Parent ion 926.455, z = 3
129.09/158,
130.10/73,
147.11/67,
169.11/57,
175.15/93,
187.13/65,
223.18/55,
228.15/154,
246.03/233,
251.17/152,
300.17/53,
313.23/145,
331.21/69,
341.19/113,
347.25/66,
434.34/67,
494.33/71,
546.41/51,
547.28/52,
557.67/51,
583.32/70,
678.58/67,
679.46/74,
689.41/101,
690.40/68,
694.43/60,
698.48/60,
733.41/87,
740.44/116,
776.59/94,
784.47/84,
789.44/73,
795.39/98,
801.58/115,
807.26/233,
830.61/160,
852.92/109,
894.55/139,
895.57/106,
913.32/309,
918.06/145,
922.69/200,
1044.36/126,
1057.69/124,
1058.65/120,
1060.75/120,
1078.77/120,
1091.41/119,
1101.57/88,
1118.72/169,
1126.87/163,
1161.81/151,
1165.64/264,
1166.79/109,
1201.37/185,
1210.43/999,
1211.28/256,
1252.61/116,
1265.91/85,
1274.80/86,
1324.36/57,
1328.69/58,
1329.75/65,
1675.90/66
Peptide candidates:
1) SGTIPSDSQGATPLHYAAQSNFAETVK, probability 99%
Mods: none
Chemical formula: C120H185N33O43
Cleavages seen: 12 of 26
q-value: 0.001
Protein's organism: Homo sapiens
Observed mass: 2776.343 Da
Order not fixed by the main ion series: S1-I4, S6-D7, Q9-T12, P13-L14, A17-N21, A23-E24, T25-V26
Assigned peaks:
y1-H2O: 129.09
y1: 147.11
y2-H2O or b3-H2O: 228.15
y2 or b3: 246.03
a4: 331.21
b4-H2O: 341.19
y3: 347.25
y5: 547.28
y11++: 583.32
y19+++: 678.58
y6: 694.43
y13++: 733.41
y23+++ or b16++: 807.26
b10-NH3: 913.32
y20++: 1060.75
y22++: 1161.81
y11: 1165.64
y11 isotope: 1166.79
y23++: 1210.43
y12: 1328.69
y15: 1675.90

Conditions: Sample organism: Homo sapiens. Recorded for this sample: strain: HEK293T; material: cells; extract: GFP-Trap immunoprecipitate, on-bead tryptic digest. Peptides were produced with trypsin as the protease. Spectra were recorded on Orbitrap Fusion using HCD fragmentation. Low-resolution MS/MS; allow 0.5 m/z on fragment masses.